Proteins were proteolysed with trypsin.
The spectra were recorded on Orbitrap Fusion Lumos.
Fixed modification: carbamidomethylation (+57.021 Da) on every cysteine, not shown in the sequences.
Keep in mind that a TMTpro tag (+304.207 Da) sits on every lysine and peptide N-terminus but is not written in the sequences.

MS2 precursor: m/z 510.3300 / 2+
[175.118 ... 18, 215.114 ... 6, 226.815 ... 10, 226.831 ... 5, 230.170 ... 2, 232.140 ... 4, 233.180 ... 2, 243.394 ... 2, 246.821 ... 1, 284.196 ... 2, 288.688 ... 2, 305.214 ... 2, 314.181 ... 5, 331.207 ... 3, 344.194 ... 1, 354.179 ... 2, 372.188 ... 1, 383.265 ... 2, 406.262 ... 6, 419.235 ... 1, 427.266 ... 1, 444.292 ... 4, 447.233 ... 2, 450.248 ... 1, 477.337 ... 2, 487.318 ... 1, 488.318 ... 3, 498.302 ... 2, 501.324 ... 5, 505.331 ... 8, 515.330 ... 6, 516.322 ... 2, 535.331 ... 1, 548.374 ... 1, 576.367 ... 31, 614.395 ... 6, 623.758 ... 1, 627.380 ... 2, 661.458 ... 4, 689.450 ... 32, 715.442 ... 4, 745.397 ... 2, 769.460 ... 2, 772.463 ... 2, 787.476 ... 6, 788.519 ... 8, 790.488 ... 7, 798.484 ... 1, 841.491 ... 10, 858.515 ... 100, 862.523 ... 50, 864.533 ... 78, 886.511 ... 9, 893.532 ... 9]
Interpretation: TVALVGR (prob. 0.99)
PTMs: only the fixed ones | Molecular formula: C39[13C]7H83N11[15N]2O12 | Monoisotopic mass: 1018.6460 Da | Mass error: -0.5 ppm | Precursor neutral mass: 1018.645 Da | Order taken from the database: none
Peaks accounted for:
175.118 y1
215.114 y2-17
232.140 y2
284.196 internal-VAL
305.214 cleaved tag
314.181 y3-17
331.207 y3
383.265 internal-VALV
406.262 b1
427.266 y4-17
444.292 y4
477.337 a2
487.318 b2-18
498.302 y5-17
501.324 prec-18^2+
505.331 b2
515.330 y5
548.374 a3
576.367 b3
614.395 y6
661.458 a4
689.450 b4
788.519 b5